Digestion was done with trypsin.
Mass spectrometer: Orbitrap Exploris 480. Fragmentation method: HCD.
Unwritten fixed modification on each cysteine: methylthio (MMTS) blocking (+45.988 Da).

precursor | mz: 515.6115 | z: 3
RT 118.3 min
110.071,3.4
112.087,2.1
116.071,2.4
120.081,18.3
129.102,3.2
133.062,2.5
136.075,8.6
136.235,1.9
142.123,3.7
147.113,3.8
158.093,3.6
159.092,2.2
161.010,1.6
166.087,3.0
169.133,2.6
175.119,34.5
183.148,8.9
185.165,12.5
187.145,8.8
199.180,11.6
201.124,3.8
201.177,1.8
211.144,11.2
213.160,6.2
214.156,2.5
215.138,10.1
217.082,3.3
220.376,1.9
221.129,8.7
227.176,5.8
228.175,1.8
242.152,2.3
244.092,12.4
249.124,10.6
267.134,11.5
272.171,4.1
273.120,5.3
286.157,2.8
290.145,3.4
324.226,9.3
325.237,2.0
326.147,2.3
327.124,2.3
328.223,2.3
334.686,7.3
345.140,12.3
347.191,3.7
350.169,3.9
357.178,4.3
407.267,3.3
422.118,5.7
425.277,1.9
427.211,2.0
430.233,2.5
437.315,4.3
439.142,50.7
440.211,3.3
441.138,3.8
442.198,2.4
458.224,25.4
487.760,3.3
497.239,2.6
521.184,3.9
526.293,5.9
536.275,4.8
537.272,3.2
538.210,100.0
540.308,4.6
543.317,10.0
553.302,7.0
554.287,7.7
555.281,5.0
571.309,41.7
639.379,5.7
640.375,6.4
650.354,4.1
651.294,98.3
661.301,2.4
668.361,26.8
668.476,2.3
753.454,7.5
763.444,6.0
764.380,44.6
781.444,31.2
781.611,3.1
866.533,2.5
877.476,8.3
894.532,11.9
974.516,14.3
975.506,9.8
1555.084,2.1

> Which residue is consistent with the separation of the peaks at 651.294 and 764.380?
Observed difference: 113.086. Matching residue: leucine or isoleucine (L/I). Residue mass: 113.084.

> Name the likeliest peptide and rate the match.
{"LTDQLPLIIVCDR": 0.99}

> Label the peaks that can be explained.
[(538.21, "y(4)"), (651.29, "y(5)"), (439.14, "y(3)"), (764.38, "y(6)"), (571.31, "b(5)"), (175.12, "y(1)"), (781.44, "b(7)"), (668.36, "b(6)"), (458.22, "b(4)"), (974.52, "y(8)"), (185.17, "int. IV-CO"), (244.09, "int. DQ"), (345.14, "int. TDQ"), (894.53, "b(8)"), (199.18, "int. LI-CO"), (211.14, "int. LP"), (215.14, "b(2)"), (543.32, "a(5)"), (324.23, "int. LPL"), (183.15, "int. LP-CO"), (187.15, "a(2)"), (554.29, "b(5)-NH3"), (753.45, "a(7)"), (553.30, "b(5)-H2O"), (213.16, "int. IV"), (227.18, "int. LI"), (422.12, "y(3)-NH3"), (273.12, "y(2)-NH3"), (437.32, "int. LPLI"), (357.18, "int. DQL"), (650.35, "b(6)-H2O"), (521.18, "y(4)-NH3"), (158.09, "y(1)-NH3"), (290.15, "y(2)"), (487.76, "y(8)(2+)"), (440.21, "b(4)-H2O"), (217.08, "int. TD"), (430.23, "y(7)-H2O(2+)"), (866.53, "a(8)"), (214.16, "int. QL-CO"), (326.15, "y(5)(2+)"), (242.15, "int. QL"), (112.09, "imm R-NH3")]

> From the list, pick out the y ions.
y1, y2, y3, y4, y5, y6 and y8.